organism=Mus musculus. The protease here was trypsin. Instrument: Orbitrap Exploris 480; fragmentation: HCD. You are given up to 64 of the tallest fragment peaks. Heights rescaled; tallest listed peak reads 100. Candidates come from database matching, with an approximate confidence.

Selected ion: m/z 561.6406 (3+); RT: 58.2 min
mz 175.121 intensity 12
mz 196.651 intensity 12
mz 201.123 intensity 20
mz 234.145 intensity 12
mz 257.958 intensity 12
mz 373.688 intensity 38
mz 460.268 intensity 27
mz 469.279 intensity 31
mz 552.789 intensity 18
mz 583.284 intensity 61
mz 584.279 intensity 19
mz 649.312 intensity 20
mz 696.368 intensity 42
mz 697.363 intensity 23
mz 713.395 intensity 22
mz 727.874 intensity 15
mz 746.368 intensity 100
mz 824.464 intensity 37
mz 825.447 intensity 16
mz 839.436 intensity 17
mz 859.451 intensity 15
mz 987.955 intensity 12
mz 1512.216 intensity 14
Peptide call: VRPDDLKLPTDSQAK
Confidence: good
Matched intensity: 66%
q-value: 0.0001
Source protein: Neutrophil cytosol factor 1 (Ncf1, Q09014)
Neutral mass: 1681.900 Da
Residues the ladder does not order: V1-D5, T10-K15
Identified fragments: y2-NH3 at 201.123; y7(2+) at 373.688; b8-H2O(2+) at 460.268; b8(2+) at 469.279; b5 at 583.284; y6 at 649.312; b6 at 696.368; y7 at 746.368; b7 at 824.464; y8 at 859.451